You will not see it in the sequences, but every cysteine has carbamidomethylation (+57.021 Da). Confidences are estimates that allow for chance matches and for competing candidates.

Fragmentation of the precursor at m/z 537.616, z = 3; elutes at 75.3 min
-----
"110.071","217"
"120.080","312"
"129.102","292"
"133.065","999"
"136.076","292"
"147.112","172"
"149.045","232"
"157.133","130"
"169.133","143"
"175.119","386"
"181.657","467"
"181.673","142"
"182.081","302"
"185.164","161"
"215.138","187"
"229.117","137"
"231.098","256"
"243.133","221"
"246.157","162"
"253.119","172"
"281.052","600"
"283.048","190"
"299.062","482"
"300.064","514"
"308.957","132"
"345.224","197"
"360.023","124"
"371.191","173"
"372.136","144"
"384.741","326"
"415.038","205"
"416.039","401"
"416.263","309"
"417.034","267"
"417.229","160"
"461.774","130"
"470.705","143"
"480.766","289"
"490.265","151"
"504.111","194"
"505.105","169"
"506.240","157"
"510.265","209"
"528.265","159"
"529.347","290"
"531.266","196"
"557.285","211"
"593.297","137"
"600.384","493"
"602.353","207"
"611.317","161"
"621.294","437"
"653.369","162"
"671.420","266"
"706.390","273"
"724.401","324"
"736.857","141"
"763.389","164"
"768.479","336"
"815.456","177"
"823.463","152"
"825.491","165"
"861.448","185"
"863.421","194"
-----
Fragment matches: 600.38 (y(6)), 175.12 (y(1)), 768.48 (y(8)), 384.74 (y(8)^2+), 416.26 (y(4)), 529.35 (y(5)), 671.42 (y(7)), 243.13 (b(2)), 345.22 (y(3)), 215.14 (a(2)), 371.19 (b(3)), 825.49 (y(9)), 461.77 (y(10)^2+)
ID: LEQCTGPGPAALAGIR
Posterior probability: 0.99
Close rivals: n/a
Calculated mass: 1609.8246 Da
Matched intensity: 22%
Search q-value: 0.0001
From protein: Zinc metalloprotease Rip1 (rip1, P9WHS3)
Organism: Mycobacterium tuberculosis

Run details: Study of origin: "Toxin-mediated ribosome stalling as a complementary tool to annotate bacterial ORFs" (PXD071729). The sample originates from Mycobacterium tuberculosis H37Rv. The digest was prepared with trypsin. Recorded on Orbitrap Eclipse.